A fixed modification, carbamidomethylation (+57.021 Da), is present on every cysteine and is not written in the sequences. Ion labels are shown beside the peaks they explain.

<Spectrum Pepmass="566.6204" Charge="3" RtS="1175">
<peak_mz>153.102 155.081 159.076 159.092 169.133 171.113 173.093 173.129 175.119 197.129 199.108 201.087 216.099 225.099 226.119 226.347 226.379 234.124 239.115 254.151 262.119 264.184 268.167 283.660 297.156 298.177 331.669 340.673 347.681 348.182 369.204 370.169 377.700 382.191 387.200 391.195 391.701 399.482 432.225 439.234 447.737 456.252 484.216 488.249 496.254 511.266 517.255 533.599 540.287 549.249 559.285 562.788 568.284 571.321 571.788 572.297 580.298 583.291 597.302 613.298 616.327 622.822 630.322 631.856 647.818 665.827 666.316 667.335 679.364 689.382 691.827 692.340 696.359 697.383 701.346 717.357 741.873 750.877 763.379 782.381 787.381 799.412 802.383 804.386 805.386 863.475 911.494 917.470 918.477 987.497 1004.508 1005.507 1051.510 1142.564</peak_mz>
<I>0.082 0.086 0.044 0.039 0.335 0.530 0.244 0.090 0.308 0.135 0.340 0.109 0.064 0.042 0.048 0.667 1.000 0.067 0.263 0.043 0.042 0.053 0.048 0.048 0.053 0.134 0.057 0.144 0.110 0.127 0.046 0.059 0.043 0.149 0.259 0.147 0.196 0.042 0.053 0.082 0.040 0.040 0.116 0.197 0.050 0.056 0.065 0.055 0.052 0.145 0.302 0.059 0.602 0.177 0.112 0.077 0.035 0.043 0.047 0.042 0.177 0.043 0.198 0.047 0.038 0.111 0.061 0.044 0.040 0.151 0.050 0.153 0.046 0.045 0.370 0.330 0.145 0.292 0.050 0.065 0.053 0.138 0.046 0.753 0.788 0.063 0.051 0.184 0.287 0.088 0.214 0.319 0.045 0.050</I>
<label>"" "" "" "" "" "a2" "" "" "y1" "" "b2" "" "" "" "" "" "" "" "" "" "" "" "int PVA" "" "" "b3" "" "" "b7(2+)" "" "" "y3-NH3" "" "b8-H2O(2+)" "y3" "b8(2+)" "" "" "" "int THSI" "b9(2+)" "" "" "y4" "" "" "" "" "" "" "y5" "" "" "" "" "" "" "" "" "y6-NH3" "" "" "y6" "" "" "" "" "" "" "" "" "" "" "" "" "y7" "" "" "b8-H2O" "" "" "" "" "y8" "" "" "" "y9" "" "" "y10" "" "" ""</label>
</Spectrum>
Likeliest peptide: TPVASTHSISSAATPDR
Confidence in the match: secure
PTMs: none
Elemental formula: C70H116N22O27
Calculated mass: 1696.8380 Da
Mass error: +0.8 ppm
Backbone bonds with an ion: 11 of 16
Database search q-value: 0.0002
Species: Homo sapiens
Measured neutral mass: 1696.839 Da
Stretches of unproven order: T1-P2, A4-H7, P15-D16

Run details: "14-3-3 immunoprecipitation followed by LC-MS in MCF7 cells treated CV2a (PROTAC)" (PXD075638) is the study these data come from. The sample comes from Homo sapiens. The study tests whether a molecular glue-based PROTAC (CV2a), linking a 14-3-3/ERα stabilizer to a VHL ligand, stabilizes the 14-3-3/ERα complex in cells. MCF7 cells were treated with vehicle (DMSO) or 10 µM CV2a for 6 or 24 h, and endogenous 14-3-3 was immunoprecipitated and its interactors were profiled by label-free LC-MS/MS. Conditions of this sample: strain: MCF7; material: cells; extract: pan-14-3-3 immunoprecipitation. Protein digestion was performed with trypsin. MS/MS on Orbitrap Exploris 480, fragmentation by HCD.